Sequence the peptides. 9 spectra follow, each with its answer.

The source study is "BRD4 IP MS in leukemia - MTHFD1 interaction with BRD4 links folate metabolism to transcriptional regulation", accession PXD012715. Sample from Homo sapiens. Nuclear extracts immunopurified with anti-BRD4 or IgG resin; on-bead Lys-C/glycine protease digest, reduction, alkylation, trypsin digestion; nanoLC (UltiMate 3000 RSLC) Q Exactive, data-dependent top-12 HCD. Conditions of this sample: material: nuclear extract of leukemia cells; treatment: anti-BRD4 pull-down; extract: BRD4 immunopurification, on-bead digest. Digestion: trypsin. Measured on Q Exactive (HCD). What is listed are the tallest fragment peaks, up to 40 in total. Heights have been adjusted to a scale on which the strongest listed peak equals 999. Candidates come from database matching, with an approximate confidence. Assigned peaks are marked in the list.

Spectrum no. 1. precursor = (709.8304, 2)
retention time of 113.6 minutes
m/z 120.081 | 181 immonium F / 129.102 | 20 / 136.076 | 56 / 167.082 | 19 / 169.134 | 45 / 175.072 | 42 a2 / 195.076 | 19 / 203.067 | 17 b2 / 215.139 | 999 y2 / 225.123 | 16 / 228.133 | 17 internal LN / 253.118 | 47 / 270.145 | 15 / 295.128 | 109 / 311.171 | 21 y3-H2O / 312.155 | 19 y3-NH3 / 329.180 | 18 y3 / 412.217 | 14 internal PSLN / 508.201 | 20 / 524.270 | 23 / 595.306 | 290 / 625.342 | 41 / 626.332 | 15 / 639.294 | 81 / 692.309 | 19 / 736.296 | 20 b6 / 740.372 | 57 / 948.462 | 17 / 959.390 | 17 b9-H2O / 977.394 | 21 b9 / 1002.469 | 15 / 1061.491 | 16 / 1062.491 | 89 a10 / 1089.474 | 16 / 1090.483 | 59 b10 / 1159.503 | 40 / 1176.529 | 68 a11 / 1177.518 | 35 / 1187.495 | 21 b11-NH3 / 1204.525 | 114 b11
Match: DSFDDRGPSLNPV - 85%; else something else - 15%
Modified residues: none
Formula: C60H91N17O23
Precursor error: -0.8 ppm
Backbone bonds with an ion: 5 of 12
From protein: Matrin-3 (MATR3, P43243)
Position in protein: 187-199
Organism: Homo sapiens
Cleavage: one end was not made by the enzyme

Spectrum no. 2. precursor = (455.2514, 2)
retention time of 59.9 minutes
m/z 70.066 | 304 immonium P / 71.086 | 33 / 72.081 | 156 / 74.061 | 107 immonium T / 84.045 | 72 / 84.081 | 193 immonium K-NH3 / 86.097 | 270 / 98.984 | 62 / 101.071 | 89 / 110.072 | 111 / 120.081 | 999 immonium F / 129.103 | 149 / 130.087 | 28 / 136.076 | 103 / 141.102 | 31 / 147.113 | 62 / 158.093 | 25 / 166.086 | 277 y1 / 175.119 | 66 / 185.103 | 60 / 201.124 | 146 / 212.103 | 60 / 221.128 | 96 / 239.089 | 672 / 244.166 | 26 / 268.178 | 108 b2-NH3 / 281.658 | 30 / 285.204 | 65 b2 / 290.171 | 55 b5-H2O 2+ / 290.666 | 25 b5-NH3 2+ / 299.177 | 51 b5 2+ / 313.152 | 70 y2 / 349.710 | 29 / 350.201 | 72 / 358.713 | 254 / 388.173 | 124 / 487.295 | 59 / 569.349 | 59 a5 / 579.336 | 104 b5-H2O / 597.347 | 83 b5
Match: KRPNTFF - 90%
Modified residues: none
Formula: C43H64N12O10
Precursor error: +1.5 ppm
Backbone bonds with an ion: 3 of 6
From protein: Large ribosomal subunit protein eL20 (RPL18A, Q02543)
Position in protein: 170-176
Organism: Homo sapiens
Cleavage: one end was not made by the enzyme

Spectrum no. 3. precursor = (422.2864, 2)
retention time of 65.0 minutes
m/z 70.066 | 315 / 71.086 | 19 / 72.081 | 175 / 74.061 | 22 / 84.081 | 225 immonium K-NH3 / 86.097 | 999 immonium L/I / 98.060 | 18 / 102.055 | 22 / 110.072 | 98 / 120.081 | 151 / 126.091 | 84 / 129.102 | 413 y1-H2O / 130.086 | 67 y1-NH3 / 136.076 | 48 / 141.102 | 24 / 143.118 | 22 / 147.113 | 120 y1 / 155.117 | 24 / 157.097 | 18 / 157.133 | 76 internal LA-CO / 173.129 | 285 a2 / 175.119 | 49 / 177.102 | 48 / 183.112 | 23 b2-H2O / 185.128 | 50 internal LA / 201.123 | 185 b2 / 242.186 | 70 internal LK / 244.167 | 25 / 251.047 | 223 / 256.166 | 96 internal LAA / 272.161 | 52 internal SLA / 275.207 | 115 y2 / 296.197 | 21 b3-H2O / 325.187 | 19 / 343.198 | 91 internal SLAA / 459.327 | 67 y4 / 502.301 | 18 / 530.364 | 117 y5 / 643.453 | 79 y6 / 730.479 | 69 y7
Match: LSLAALKK - 99%
Modified residues: none
Formula: C39H74N10O10
Precursor error: -0.8 ppm
Backbone bonds with an ion: 6 of 7
From protein: Histone H1.5 (H1-5, P16401)
Position in protein: 60-67
Organism: Homo sapiens
Cleavage: one end was not made by the enzyme

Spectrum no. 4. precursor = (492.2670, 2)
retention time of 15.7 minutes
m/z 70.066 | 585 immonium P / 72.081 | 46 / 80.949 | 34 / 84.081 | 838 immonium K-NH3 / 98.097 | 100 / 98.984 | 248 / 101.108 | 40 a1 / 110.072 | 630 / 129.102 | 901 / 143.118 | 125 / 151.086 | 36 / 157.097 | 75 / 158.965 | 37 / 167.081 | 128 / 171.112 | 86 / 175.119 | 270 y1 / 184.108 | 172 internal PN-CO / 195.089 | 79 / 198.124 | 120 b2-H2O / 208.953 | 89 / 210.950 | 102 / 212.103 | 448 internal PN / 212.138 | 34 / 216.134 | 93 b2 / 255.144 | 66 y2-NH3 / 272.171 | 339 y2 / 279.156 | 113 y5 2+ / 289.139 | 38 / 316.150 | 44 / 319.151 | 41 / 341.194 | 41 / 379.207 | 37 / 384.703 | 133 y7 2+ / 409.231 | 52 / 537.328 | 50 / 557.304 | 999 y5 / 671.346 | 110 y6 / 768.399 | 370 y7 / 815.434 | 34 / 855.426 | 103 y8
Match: KSPNPSTPR - 99%
Modified residues: none
Formula: C41H70N14O14
Precursor error: -0.1 ppm
Backbone bonds with an ion: 6 of 8
From protein: Ribosomal L1 domain-containing protein 1 (RSL1D1, O76021)
Position in protein: 395-403
Organism: Homo sapiens
Cleavage: one end was not made by the enzyme

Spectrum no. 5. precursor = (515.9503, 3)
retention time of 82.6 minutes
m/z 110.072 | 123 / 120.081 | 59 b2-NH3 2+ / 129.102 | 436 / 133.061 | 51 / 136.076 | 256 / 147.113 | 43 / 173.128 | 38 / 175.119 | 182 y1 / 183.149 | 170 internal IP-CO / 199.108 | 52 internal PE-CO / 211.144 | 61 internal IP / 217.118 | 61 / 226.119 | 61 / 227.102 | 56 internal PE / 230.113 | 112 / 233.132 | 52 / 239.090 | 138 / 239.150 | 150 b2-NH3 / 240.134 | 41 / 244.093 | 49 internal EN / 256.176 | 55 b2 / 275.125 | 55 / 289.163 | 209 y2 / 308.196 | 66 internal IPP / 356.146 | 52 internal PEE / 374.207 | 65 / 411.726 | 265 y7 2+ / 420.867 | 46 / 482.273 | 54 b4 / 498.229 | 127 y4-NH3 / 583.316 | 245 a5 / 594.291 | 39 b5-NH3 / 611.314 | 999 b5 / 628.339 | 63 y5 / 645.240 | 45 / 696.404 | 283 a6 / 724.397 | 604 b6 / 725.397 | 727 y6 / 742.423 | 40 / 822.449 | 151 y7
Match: VRPEEIPPIPENR - 99%
Modified residues: none
Formula: C68H112N20O21
Precursor error: -1.3 ppm
Backbone bonds with an ion: 8 of 12
From protein: Peptidyl-prolyl cis-trans isomerase G (PPIG, Q13427)
Position in protein: 272-284
Organism: Homo sapiens
Cleavage: one end was not made by the enzyme

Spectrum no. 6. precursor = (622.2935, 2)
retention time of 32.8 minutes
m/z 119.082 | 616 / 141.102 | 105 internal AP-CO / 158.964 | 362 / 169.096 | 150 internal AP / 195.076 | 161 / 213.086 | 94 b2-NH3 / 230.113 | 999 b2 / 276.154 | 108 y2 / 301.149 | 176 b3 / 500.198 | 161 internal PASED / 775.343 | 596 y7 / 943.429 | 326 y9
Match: TQAPAPASEDEK - 90%
Modified residues: none
Formula: C51H82N14O22
Precursor error: -0.3 ppm
Backbone bonds with an ion: 4 of 11
From protein: Chromodomain-helicase-DNA-binding protein 4 (CHD4, Q14839)
Position in protein: 1595-1606
Organism: Homo sapiens
Cleavage: one end was not made by the enzyme

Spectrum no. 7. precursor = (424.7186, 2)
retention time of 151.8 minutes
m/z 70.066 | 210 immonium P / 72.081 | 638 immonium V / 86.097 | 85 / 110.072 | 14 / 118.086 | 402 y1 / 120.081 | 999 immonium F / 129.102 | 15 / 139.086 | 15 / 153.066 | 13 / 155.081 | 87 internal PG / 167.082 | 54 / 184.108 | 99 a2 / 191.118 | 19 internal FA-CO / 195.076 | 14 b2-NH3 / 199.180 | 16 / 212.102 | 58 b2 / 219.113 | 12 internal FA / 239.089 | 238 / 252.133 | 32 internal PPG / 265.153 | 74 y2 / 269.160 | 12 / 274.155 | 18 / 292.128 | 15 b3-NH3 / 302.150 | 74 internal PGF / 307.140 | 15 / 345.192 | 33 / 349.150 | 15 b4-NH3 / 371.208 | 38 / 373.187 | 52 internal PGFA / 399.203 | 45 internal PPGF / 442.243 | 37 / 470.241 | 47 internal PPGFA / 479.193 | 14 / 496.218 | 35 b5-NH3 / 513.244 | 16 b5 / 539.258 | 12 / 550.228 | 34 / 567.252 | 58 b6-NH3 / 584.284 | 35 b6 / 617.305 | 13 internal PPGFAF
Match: NPPGFAFV - 95%
Modified residues: none
Formula: C42H57N9O10
Precursor error: -0.2 ppm
Backbone bonds with an ion: 4 of 7
Cleavage: one end was not made by the enzyme

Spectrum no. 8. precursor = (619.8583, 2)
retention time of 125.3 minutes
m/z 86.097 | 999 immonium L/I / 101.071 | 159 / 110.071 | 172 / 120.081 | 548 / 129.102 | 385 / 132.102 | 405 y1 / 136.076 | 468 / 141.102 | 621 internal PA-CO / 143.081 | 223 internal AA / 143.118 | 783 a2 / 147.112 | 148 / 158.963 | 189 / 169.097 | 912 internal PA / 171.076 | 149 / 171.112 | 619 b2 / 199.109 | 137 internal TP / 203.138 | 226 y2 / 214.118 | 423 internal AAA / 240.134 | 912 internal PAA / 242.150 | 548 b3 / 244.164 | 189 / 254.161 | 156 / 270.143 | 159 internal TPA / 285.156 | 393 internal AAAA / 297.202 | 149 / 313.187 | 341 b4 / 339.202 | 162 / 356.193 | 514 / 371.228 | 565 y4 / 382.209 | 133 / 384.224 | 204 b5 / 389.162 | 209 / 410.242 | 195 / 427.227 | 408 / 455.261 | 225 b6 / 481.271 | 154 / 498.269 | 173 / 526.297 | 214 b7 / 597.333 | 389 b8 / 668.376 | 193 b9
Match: AVAAAAAAAVTPAAI - 99%
Modified residues: none
Formula: C55H95N15O17
Precursor error: -0.8 ppm
Backbone bonds with an ion: 11 of 14
From protein: Serine/arginine repetitive matrix protein 1 (SRRM1, Q8IYB3)
Position in protein: 836-850
Organism: Homo sapiens
Cleavage: one end was not made by the enzyme

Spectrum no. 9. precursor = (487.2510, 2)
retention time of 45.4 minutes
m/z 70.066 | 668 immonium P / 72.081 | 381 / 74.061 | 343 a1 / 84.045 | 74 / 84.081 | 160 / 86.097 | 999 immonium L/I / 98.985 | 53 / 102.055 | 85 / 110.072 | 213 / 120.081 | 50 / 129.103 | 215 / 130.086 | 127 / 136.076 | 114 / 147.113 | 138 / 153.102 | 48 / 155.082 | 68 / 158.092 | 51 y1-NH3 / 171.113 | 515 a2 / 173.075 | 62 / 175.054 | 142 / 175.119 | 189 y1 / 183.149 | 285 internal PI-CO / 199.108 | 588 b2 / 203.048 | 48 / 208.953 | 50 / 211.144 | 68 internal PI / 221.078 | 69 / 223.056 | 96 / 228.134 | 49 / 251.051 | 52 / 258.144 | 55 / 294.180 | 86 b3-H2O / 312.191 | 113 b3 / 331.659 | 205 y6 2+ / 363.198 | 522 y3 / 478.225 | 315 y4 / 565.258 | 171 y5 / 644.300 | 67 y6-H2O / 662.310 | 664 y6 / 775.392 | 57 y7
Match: TPIPSDSTR - 99%
Modified residues: none
Formula: C40H68N12O16
Precursor error: -0.2 ppm
Backbone bonds with an ion: 6 of 8
From protein: Small ribosomal subunit protein uS11 (RPS14, P62263)
Position in protein: 133-141
Organism: Homo sapiens
Cleavage: one end was not made by the enzyme